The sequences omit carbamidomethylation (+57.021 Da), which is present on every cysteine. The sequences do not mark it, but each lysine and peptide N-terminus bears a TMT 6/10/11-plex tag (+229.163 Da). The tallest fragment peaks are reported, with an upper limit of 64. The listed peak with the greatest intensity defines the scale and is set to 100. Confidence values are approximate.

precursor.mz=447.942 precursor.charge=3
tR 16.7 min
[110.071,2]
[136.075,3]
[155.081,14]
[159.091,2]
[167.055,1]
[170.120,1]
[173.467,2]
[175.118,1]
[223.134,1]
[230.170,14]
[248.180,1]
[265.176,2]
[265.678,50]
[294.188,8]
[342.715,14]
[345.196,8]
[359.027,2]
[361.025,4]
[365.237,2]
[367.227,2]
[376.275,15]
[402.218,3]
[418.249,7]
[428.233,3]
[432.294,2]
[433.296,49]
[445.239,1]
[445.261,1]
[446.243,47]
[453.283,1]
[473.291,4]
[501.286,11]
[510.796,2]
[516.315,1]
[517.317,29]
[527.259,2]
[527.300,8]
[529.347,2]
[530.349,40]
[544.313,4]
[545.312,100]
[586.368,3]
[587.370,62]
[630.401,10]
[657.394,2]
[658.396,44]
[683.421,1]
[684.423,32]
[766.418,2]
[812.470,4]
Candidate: DTVIPGPGK
Assignment confidence: 99%
Modified residues: only the fixed ones
Chemical formula: C55[13C]8H106N12[15N]2O17
Calculated monoisotopic mass: 1340.8069 Da
Bonds covered: 8 of 8
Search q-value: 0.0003
Interpreted peaks:
[110.071,2] [?]
[136.075,3] [?]
[155.081,14] [int PG]
[159.091,2] [?]
[167.055,1] [?]
[170.120,1] [?]
[173.467,2] [?]
[175.118,1] [?]
[223.134,1] [?]
[230.170,14] [intact tag]
[248.180,1] [?]
[265.176,2] [?]
[265.678,50] [y3²⁺]
[294.188,8] [y4²⁺]
[342.715,14] [y5²⁺]
[345.196,8] [b1]
[359.027,2] [?]
[361.025,4] [?]
[365.237,2] [?]
[367.227,2] [?]
[376.275,15] [y1]
[402.218,3] [?]
[418.249,7] [a2]
[428.233,3] [b2-H2O]
[432.294,2] [?]
[433.296,49] [y2]
[445.239,1] [?]
[445.261,1] [?]
[446.243,47] [b2]
[453.283,1] [?]
[473.291,4] [?]
[501.286,11] [?]
[510.796,2] [?]
[516.315,1] [?]
[517.317,29] [a3]
[527.259,2] [?]
[527.300,8] [b3-H2O]
[529.347,2] [?]
[530.349,40] [y3]
[544.313,4] [?]
[545.312,100] [b3]
[586.368,3] [?]
[587.370,62] [y4]
[630.401,10] [a4]
[657.394,2] [?]
[658.396,44] [b4]
[683.421,1] [?]
[684.423,32] [y5]
[766.418,2] [?]
[812.470,4] [b6]

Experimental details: Organism: Thermochaetoides thermophila. Recorded for this sample: strain: CGMCC 3.17990; material: mycelium; medium: CCM medium; time: 3 days growth; temperature: 30, 50 and 55 °C mixed in one TMT set; fraction: 4. Digest: trypsin. Instrument and fragmentation method: Q Exactive Plus, HCD.